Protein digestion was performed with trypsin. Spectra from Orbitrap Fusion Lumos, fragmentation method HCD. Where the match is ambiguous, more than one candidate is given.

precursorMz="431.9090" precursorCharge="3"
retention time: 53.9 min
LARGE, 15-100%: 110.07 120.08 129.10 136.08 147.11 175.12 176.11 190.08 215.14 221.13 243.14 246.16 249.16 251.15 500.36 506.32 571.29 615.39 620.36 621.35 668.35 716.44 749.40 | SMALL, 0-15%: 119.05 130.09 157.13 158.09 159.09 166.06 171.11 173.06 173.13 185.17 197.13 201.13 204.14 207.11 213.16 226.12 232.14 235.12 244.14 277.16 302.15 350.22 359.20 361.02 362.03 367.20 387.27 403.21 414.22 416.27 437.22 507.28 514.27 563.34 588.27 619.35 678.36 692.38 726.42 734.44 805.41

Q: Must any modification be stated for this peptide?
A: No reportable modification.

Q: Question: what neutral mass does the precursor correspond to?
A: 1292.705 Da, found by subtracting 1.00728 from the m/z and multiplying the difference by 3.

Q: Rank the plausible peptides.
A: YLVLHPGFYGK, near certain

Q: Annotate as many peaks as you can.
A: imm Y = 136.08; imm F = 120.08; y6 = 668.35; y1-18 = 129.10; imm H = 110.07; a2 = 249.16; y5 = 571.29; y1 = 147.11; internal PGF = 302.15; y3 = 367.20; internal VLH = 350.22; y1-17 = 130.09; y2 = 204.14; y7(2+) = 403.21; y7 = 805.41; y4 = 514.27; b2 = 277.16
Likely also present: FTDILVR (2+, m/z 432.26): y1 = 175.12; y3 = 387.27; y4 = 500.36; y5 = 615.39; y6 = 716.44